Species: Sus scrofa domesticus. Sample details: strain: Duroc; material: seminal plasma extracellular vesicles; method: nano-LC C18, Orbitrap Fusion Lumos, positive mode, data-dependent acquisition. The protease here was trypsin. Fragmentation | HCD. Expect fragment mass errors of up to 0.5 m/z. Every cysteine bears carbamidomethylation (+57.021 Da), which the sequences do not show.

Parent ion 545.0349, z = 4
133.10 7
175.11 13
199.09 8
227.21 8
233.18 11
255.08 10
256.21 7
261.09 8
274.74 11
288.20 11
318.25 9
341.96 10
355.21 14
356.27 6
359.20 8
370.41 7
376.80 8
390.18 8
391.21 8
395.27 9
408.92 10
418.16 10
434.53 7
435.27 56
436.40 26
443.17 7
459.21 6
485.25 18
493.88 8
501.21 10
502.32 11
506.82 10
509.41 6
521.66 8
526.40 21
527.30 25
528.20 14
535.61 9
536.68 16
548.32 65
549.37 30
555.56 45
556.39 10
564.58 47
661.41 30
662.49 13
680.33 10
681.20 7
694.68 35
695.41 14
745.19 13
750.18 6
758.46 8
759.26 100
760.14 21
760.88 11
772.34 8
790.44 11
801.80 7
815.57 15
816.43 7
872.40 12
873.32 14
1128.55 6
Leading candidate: (+27.99)-YKRDSGHPASPYEIIFLR (55%) or YKRDS(+27.99)GHPASPYEIIFLR (15%) or YK(+27.99)RDSGHPASPYEIIFLR (5%)
Neutral mass: 2176.110 Da
Assignments (best match):
175.11 → y1
274.74 → y4 2+
288.20 → y2
376.80 → b10 3+
408.92 → b11 3+
418.16 → y3-NH3
435.27 → y3
459.21 → b3-NH3
485.25 → b8 2+
548.32 → y4
549.37 → y4 isotope
564.58 → b10 2+
661.41 → y5
662.49 → y5 isotope
694.68 → b12 2+
759.26 → b13 2+
790.44 → y6
815.57 → b14 2+
872.40 → b7